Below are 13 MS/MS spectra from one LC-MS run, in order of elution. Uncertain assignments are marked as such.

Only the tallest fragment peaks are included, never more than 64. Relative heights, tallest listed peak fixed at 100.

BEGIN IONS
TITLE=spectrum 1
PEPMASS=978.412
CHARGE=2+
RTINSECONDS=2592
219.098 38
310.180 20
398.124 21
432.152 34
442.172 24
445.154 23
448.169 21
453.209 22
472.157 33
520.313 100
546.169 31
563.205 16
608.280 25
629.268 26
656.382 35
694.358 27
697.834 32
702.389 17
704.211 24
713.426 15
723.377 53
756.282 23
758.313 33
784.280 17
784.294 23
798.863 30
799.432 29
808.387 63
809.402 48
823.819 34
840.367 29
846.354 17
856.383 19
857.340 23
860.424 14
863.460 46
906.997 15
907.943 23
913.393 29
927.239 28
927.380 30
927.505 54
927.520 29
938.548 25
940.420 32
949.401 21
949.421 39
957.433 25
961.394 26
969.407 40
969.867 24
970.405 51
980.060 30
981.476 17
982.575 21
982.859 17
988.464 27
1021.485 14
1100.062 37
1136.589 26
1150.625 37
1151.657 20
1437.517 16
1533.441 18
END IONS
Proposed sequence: NMDAMGYNAEHSDPLYK
Est. probability: 85%
Alternative assignments: none
Molecular formula: C83H122N22O29S2 | Measured neutral mass: 1954.809 Da
Marked peaks: 310.18 y2, 520.31 y4, 988.46 y8, 432.15 b4, 563.21 b5, 823.82 b15^2+, 546.17 b5-NH3, 969.41 precursor-H2O^2+

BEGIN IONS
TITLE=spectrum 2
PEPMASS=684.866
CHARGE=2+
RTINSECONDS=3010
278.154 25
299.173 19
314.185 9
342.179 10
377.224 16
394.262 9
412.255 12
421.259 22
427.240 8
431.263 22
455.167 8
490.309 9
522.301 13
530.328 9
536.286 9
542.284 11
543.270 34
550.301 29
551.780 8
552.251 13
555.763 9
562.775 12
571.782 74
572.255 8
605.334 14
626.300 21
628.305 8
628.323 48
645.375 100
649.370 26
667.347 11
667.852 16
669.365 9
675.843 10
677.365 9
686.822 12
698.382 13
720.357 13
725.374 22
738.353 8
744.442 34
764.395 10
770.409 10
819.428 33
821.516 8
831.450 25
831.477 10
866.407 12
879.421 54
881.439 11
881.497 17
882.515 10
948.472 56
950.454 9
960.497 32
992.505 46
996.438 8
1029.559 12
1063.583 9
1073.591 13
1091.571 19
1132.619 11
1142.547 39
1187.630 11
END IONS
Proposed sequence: LLGHEVEDVVMK
Est. probability: 80%
Alternative assignments: LLGHEVDEVVMK (15%)
These differ by one swap of neighbours.
Measured neutral mass: 1367.717 Da
Marked peaks (best match): 278.15 y2, 377.22 y3, 720.36 y6, 819.43 y7, 948.47 y8, 543.27 y9^2+, 1142.55 y10, 571.78 y10^2+, 628.32 y11^2+, 421.26 b4, 550.30 b5, 649.37 b6, 992.51 b9, 1091.57 b10, 562.78 y10-H2O^2+, 522.30 a5, 1063.58 a10

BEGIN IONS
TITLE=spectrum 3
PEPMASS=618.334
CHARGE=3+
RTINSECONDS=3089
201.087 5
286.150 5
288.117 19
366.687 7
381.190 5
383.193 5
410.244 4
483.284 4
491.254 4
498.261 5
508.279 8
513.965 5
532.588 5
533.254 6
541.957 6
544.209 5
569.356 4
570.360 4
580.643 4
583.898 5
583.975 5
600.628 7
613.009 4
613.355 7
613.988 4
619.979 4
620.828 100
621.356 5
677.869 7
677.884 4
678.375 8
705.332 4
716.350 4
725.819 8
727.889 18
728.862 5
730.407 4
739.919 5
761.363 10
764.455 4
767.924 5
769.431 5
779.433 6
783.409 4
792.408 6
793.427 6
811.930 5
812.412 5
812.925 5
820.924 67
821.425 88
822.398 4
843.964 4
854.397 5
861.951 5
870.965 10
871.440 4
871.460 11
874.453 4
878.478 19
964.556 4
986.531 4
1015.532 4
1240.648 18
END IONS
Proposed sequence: IVGETIPGAHDQVIFTR
Est. probability: 90%
Alternative assignments: none
Molecular formula: C83H133N23O25 | Measured neutral mass: 1851.980 Da
Marked peaks: 878.48 y7, 1015.53 y8, 508.28 y8^2+, 1240.65 y11, 620.83 y11^2+, 727.89 y13^2+, 792.41 y14^2+, 820.92 y15^2+, 580.64 y16^3+, 613.36 b6, 783.41 y14-H2O^2+, 811.93 y15-H2O^2+, 812.41 y15-NH3^2+, 861.95 y16-NH3^2+, 288.12 int GET, 821.43 y15^2+ iso1

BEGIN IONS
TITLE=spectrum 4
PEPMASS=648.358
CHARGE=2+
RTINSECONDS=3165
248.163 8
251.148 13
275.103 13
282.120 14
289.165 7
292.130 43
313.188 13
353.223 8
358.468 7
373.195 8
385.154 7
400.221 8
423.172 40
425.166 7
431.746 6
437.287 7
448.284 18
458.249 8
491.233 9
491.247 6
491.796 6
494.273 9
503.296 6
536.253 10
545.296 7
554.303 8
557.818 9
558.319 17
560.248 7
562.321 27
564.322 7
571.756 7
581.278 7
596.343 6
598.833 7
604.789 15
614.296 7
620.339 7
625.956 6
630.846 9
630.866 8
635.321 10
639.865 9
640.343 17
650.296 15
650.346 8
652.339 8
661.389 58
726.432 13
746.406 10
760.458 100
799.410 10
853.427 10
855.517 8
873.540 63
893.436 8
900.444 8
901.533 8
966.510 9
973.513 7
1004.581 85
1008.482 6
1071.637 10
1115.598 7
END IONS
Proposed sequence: YQMIVVNSLTK
Est. probability: 99%
Alternative assignments: none
Molecular formula: C58H98N14O17S | Measured neutral mass: 1294.701 Da
Marked peaks: 248.16 y2, 448.28 y4, 562.32 y5, 661.39 y6, 760.46 y7, 873.54 y8, 1004.58 y9, 292.13 b2, 423.17 b3, 536.25 b4, 635.32 b5, 545.30 y5-NH3, 855.52 y8-H2O, 494.27 y9-NH3^2+, 1115.60 y10-NH3, 557.82 y10-H2O^2+, 558.32 y10-NH3^2+, 275.10 b2-NH3, 313.19 int VVN, 400.22 int VVNS

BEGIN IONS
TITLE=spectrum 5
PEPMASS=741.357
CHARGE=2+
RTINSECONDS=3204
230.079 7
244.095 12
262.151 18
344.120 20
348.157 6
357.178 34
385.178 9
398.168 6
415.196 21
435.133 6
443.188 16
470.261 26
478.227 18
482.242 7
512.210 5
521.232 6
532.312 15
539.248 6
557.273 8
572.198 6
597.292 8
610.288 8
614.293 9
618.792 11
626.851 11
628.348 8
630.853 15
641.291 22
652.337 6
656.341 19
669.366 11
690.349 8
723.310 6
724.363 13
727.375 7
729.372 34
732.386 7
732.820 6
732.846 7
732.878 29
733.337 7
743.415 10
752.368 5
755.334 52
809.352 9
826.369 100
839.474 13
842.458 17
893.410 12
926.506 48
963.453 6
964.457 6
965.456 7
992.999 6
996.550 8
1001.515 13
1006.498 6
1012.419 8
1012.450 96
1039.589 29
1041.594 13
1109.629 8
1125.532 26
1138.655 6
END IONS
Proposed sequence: IDQLWANYTDSR
Est. probability: 99%
Alternative assignments: none
Molecular formula: C65H96N18O22 | Measured neutral mass: 1480.699 Da
Marked peaks: 262.15 y2, 478.23 y4, 641.29 y5, 755.33 y6, 826.37 y7, 1012.45 y8, 1125.53 y9, 357.18 b3, 470.26 b4, 656.34 b5, 727.38 b6, 618.79 y10-NH3^2+, 628.35 a5, 732.85 precursor-NH3^2+, 244.10 int DQ

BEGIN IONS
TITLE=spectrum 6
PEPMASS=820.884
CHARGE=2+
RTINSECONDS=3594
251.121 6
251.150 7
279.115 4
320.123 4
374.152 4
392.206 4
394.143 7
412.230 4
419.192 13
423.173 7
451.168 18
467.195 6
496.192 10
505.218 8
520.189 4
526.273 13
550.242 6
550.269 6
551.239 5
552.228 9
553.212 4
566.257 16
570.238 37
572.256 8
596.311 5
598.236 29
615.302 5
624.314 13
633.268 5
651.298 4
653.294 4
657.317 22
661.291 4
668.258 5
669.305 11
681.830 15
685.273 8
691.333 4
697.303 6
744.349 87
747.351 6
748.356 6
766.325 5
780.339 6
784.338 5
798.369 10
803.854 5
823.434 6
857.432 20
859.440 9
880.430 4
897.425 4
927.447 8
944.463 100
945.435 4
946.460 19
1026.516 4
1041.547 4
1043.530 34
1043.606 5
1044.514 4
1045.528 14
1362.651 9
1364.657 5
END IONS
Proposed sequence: FMDGFVSISMNQHK
Est. probability: 99%
Alternative assignments: none
Molecular formula: C72H109N19O21S2 | Measured neutral mass: 1639.753 Da
Marked peaks: 412.23 y3, 526.27 y4, 657.32 y5, 744.35 y6, 857.43 y7, 944.46 y8, 1043.53 y9, 624.31 y11^2+, 1362.65 y12, 681.83 y12^2+, 747.35 y13^2+, 279.12 b2, 394.14 b3, 451.17 b4, 598.24 b5, 697.30 b6, 784.34 b7, 897.43 b8, 927.45 y8-NH3, 1026.52 y9-NH3, 615.30 y11-H2O^2+, 766.33 b7-H2O, 251.12 a2, 423.17 a4, 570.24 a5, 669.31 a6, 320.12 int DGF, 374.15 int MNQ, 419.19 int DGFV

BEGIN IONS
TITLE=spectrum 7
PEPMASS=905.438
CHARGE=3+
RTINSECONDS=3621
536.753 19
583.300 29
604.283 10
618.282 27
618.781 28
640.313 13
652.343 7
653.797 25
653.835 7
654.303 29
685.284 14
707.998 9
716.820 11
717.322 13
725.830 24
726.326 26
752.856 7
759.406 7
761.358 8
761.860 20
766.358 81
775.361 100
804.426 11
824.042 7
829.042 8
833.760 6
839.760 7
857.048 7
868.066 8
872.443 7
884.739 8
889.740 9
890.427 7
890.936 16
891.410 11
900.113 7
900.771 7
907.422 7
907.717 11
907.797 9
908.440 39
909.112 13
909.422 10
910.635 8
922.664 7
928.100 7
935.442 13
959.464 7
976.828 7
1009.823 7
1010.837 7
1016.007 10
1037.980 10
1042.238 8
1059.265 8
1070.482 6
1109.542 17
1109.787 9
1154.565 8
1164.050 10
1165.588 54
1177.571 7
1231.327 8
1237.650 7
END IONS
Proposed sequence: AEAHFEIHHYAGSVPYTATGWLEK
Est. probability: 90%
Alternative assignments: none
Molecular formula: C126H176N32O36 | Measured neutral mass: 2713.292 Da
Marked peaks: 804.43 y7, 1165.59 y10, 583.30 y10^2+, 890.43 y16^2+, 685.28 b6, 935.44 b8, 536.75 b9^2+, 618.28 b10^2+, 653.80 b11^2+, 725.83 b13^2+, 775.36 b14^2+, 1070.48 b20^2+, 716.82 b13-H2O^2+, 766.36 b14-H2O^2+, 618.78 b10^2+ iso1, 654.30 b11^2+ iso1, 717.32 b13-H2O^2+ iso1, 726.33 b13^2+ iso1

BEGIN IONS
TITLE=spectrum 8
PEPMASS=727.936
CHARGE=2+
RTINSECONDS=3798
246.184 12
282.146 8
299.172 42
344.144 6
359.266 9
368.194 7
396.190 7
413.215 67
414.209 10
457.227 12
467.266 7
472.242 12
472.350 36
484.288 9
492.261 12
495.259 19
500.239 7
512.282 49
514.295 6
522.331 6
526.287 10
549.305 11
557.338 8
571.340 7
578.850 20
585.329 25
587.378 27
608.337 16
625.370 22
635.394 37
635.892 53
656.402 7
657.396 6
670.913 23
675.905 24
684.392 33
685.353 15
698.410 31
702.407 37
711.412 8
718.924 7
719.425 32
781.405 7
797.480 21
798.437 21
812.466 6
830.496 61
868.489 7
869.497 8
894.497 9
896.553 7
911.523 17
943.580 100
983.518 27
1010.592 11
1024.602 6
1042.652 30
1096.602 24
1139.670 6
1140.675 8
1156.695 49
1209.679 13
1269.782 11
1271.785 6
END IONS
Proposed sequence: NALNVLKDDLLVK
Est. probability: 99%
Alternative assignments: none
Molecular formula: C65H115N17O20 | Measured neutral mass: 1453.857 Da
Marked peaks: 246.18 y2, 359.27 y3, 472.35 y4, 587.38 y5, 702.41 y6, 830.50 y7, 943.58 y8, 1042.65 y9, 1156.70 y10, 578.85 y10^2+, 1269.78 y11, 635.39 y11^2+, 670.91 y12^2+, 299.17 b3, 413.22 b4, 512.28 b5, 625.37 b6, 868.49 b8, 983.52 b9, 492.26 b9^2+, 1096.60 b10, 1209.68 b11, 684.39 y6-H2O, 1139.67 y10-NH3, 282.15 b3-NH3, 396.19 b4-NH3, 495.26 b5-NH3, 608.34 b6-NH3, 484.29 a5, 718.92 precursor-H2O^2+, 719.43 precursor-NH3^2+, 344.14 int DDL, 457.23 int DDLL, 472.24 int LKDD, 635.89 y11^2+ iso1, 1140.68 y10-NH3 iso1

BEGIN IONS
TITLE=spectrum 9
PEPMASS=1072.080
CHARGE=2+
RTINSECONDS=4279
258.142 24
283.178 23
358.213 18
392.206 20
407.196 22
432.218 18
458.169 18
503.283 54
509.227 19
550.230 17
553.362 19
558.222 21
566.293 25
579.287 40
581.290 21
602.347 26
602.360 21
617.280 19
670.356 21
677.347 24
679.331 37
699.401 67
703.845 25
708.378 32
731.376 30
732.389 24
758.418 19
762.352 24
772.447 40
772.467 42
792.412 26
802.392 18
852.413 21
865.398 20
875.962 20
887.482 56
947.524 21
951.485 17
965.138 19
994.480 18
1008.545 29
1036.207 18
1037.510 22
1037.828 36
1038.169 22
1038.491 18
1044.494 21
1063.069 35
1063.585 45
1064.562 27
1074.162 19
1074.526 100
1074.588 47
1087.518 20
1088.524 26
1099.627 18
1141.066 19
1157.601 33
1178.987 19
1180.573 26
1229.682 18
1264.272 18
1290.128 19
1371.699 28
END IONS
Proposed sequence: KLGGTIEDTELVDGLVLDQK
Est. probability: 90%
Alternative assignments: none
Molecular formula: C93H159N23O34 | Measured neutral mass: 2142.145 Da
Marked peaks: 503.28 y4, 602.35 y5, 772.45 y7, 887.48 y8, 1099.63 y10, 951.49 y18^2+, 699.40 b7, 1157.60 b11, 1371.70 b13, 258.14 y2-NH3, 677.35 b13-H2O^2+, 1063.07 precursor-H2O^2+

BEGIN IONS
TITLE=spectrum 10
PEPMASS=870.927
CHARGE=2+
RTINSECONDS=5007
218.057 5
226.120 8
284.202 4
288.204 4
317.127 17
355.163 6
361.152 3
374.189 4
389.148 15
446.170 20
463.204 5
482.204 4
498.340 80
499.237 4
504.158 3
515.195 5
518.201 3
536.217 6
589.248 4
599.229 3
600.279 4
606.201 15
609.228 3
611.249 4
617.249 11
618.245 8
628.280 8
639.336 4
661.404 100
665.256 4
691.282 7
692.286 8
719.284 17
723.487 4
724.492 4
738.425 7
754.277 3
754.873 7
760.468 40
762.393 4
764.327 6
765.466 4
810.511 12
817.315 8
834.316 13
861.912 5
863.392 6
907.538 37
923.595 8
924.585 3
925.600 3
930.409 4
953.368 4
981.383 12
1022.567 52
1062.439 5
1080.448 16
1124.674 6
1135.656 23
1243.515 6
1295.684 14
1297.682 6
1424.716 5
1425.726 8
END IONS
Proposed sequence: GC[Carbamidomethyl]VEC[Carbamidomethyl]LDFVYPILR
Est. probability: 99%
Alternative assignments: none
Molecular formula: C78H121N19O22S2 | Measured neutral mass: 1739.839 Da
Marked peaks: 288.20 y2, 498.34 y4, 661.40 y5, 760.47 y6, 907.54 y7, 1022.57 y8, 1135.66 y9, 1295.68 y10, 1424.72 y11, 762.39 y12^2+, 218.06 b2, 317.13 b3, 446.17 b4, 606.20 b5, 719.28 b6, 834.32 b7, 981.38 b8, 1080.45 b9, 1243.52 b10, 639.34 y10-H2O^2+, 1062.44 b9-H2O, 861.91 precursor-H2O^2+, 389.15 int C[Carbamidomethyl]VE, 536.22 int C[Carbamidomethyl]LDF, 1425.73 y11 iso1

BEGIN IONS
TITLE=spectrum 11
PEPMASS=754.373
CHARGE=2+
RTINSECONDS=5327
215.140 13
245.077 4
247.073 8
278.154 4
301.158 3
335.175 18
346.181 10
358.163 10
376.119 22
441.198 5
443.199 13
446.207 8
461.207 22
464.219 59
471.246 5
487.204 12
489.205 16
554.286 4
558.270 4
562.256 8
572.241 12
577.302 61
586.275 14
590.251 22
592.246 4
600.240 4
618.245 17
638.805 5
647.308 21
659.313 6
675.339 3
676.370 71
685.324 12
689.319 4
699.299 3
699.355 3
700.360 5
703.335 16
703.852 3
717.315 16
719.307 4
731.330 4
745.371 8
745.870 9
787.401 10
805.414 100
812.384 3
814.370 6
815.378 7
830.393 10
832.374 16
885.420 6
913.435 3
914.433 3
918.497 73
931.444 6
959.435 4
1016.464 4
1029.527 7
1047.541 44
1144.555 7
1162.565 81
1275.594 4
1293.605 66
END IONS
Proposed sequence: TLMDELEVIEGMK
Est. probability: 99%
Alternative assignments: none
Molecular formula: C64H110N14O23S2 | Measured neutral mass: 1506.731 Da
Marked peaks: 278.15 y2, 335.18 y3, 464.22 y4, 577.30 y5, 676.37 y6, 805.41 y7, 918.50 y8, 1047.54 y9, 1162.57 y10, 1293.61 y11, 647.31 y11^2+, 703.85 y12^2+, 215.14 b2, 346.18 b3, 461.21 b4, 590.25 b5, 703.34 b6, 832.37 b7, 931.44 b8, 446.21 y4-H2O, 787.40 y7-H2O, 1029.53 y9-H2O, 1144.56 y10-H2O, 1275.59 y11-H2O, 443.20 b4-H2O, 572.24 b5-H2O, 685.32 b6-H2O, 814.37 b7-H2O, 913.44 b8-H2O, 562.26 a5, 675.34 a6, 745.37 precursor-H2O^2+, 245.08 int DE, 247.07 int MD, 358.16 int DEL, 376.12 int MDE, 471.25 int ELEV, 487.20 int DELE, 489.21 int LMDE, 745.87 precursor-H2O^2+ iso1, 914.43 b8-H2O iso1

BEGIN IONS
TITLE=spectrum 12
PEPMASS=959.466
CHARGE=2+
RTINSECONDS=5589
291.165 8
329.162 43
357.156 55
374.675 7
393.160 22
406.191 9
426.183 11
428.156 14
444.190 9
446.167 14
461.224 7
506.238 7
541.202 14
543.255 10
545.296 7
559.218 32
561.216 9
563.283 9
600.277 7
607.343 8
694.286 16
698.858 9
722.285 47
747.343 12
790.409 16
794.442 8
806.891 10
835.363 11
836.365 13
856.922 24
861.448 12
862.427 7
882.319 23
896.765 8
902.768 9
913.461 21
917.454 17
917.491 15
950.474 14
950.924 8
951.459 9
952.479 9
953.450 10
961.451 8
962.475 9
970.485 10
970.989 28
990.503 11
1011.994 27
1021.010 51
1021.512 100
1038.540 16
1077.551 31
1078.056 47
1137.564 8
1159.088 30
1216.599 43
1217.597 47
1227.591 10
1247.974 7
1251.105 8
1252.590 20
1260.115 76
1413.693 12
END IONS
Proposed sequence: FNMIFQFEATNLWEK
Est. probability: 90%
Alternative assignments: none
Molecular formula: C91H128N20O24S | Measured neutral mass: 1916.917 Da
Marked peaks: 790.41 y6, 861.45 y7, 990.50 y8, 1137.56 y9, 393.16 b3, 506.24 b4, 950.47 precursor-H2O^2+

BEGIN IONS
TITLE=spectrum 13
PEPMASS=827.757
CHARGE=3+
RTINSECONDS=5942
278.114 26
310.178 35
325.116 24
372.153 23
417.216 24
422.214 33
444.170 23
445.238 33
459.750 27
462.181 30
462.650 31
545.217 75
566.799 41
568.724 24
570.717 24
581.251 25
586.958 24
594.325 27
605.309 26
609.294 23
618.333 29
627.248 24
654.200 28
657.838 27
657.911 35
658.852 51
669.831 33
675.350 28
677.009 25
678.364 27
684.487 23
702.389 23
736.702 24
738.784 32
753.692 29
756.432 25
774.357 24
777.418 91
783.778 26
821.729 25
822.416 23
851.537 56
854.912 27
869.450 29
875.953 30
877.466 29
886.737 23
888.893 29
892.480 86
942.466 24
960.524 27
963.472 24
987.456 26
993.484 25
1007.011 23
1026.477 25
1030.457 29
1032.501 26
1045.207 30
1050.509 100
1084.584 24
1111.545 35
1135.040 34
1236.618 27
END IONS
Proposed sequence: DSSATTPLIFVLSVGTDPAADLYK
Est. probability: 90%
Alternative assignments: none
Molecular formula: C112H177N25O38 | Measured neutral mass: 2480.249 Da
Marked peaks: 310.18 y2, 777.42 y7, 993.48 y9, 1050.51 y10, 1236.62 y12, 675.35 y13^2+, 462.18 b5, 1032.50 y10-H2O, 444.17 b5-H2O, 545.22 b6-H2O

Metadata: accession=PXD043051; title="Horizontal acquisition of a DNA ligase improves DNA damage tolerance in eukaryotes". Organism(s): Adineta vaga. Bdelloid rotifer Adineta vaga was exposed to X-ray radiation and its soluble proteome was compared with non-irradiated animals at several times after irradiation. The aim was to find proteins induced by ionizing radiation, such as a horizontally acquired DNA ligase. Experimental condition: material: whole animal soluble protein extract. Peptides were generated by digestion with trypsin. Instrument for these spectra: timsTOF Pro.